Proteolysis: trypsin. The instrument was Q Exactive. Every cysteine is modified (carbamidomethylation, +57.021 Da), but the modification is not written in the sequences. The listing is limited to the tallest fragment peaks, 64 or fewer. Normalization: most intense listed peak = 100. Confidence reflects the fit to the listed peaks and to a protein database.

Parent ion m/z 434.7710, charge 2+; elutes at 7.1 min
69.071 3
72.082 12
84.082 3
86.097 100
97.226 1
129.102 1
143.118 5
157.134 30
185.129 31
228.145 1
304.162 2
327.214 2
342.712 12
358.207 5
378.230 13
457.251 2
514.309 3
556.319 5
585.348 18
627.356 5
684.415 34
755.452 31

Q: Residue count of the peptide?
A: Peptide length = 9 residues.

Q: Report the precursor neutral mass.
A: Mass (neutral) 867.527 Da, computed as (m/z − 1.00728) × 2.

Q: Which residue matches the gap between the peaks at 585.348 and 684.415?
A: With a residue mass of 99.068, valine (V) matches the gap of 99.067.

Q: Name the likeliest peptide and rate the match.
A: IAVARPGGK
Confidence: 0.99

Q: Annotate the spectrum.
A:
Imm-V	72.082
Imm-K-NH3	84.082
Imm-L/I	86.097
y1-H2O	129.102
a2	157.134
b2	185.129
int. AR	228.145
int. VAR	327.214
y7++	342.712
y4	358.207
y8++	378.230
y5	514.309
y6	585.348
y7	684.415
y8	755.452

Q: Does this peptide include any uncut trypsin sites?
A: No.

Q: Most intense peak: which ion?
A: m/z 86.097 corresponds to Imm-L/I, i.e. the immonium ion of leucine or isoleucine.